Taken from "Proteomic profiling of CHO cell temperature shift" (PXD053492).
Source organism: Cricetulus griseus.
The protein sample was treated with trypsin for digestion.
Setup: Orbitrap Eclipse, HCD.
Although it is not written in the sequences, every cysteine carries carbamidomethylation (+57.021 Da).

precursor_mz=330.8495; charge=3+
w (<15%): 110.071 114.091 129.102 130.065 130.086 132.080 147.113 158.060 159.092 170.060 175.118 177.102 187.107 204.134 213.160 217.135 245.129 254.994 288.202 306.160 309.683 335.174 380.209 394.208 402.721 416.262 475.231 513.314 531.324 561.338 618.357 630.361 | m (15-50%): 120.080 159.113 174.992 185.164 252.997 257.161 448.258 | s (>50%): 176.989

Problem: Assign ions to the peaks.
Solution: 175.118 y1 +R, 531.324 y4 +DLK, 618.357 y5 +S, 309.683 y5²⁺, 402.721 y6²⁺ +W, 187.107 b2 +SV, 513.314 y4-H2O, 257.161 y4-H2O²⁺, 394.208 y6-NH3²⁺, 159.113 a2, 159.092 Imm-W

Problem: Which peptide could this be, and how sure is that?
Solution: SVWSDLKR, 95%